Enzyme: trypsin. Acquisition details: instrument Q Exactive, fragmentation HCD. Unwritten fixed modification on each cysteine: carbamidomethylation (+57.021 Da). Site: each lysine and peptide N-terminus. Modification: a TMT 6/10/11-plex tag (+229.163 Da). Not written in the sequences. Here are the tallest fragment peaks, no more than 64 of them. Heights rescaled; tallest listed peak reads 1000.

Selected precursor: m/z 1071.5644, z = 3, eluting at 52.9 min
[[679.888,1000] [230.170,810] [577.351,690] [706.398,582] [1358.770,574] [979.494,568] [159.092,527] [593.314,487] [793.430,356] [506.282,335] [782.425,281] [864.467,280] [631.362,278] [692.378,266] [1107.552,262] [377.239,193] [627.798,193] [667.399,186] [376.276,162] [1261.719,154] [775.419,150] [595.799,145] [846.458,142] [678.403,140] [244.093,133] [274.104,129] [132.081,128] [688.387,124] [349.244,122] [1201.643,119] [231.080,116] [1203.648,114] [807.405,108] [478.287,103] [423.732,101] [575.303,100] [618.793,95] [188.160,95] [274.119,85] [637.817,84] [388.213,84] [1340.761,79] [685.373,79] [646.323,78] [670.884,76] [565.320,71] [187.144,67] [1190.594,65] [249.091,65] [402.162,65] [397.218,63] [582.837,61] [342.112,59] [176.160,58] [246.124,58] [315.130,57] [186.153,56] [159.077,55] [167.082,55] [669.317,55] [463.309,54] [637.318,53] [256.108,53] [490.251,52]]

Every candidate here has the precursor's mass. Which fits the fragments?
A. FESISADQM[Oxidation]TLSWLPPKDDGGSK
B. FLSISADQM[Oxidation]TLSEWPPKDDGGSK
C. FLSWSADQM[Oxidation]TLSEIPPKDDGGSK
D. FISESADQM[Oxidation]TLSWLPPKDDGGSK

A, sequence FESISADQM[Oxidation]TLSWLPPKDDGGSK.

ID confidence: 99%
What each peak is: internal-SA (159.077), immonium W (159.092), cleaved tag (230.170), internal-M[Oxidation]T-18 (231.080), internal-DQ (244.093), internal-SW-28 (246.124), internal-M[Oxidation]T (249.091), internal-SW-18 (256.108), internal-SAD (274.104), internal-SW (274.119), internal-ADQ (315.130), a1 (349.244), y1 (376.276), b1 (377.239), internal-SADQ (402.162), y2 (463.309), a2 (478.287), b2 (506.282), a3 (565.320), b3-18 (575.303), y4 (577.351), y7^2+ (582.837), b3 (593.314), y8^2+ (631.362), internal-PPKD (667.399), y9-18^2+ (670.884), a4 (678.403), y9^2+ (679.888), internal-PKDD (685.373), b4-18 (688.387), y5 (692.378), b4 (706.398), b5-18 (775.419), internal-PPKDD (782.425), b5 (793.430), y6 (807.405), b6-18 (846.458), b6 (864.467), b7 (979.494), b8 (1107.552), b9-64 (1190.594), b17^2+ (1203.648), y8 (1261.719), y9-18 (1340.761), y9 (1358.770)